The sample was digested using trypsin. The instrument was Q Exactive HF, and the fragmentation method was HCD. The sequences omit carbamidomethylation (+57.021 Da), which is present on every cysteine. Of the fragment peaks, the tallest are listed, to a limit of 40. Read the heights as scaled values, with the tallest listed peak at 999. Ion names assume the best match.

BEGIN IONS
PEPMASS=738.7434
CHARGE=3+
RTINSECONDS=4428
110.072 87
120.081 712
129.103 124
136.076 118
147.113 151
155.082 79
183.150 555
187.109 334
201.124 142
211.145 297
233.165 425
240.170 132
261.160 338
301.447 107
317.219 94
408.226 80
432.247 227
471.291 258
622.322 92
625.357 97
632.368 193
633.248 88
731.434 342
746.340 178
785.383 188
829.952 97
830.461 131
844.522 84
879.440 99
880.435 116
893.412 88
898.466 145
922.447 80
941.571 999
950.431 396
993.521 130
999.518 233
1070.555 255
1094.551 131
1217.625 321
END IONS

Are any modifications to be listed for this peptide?
Yes, namely oxidation on M2 and deamidation on N17.

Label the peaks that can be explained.
- 147.113: y1 +K
- 317.219: y3 +GL
- 432.247: y4 +N(+0.98)
- 632.368: y6 +TV
- 731.434: y7 +V
- 844.522: y8 +I
- 941.571: y9 +P
- 471.291: y9²⁺
- 633.248: b5
- 746.340: b6 +I
- 893.412: b7 +F
- 950.431: b8 +G
- 129.103: y1-H2O
- 155.082: int GP
- 183.150: int PI-CO
- 201.124: int VT
- 211.145: int PI
- 233.165: int IF-CO
- 261.160: int IF
- 625.357: int PIVTVN(+0.98)
- 120.081: immonium F

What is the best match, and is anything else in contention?
VM(+15.99)QEEIFGPILPIVTVN(+0.98)GLK
Match confidence: 99%

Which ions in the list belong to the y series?
y1, y3, y4, y6, y7, y8 and y9.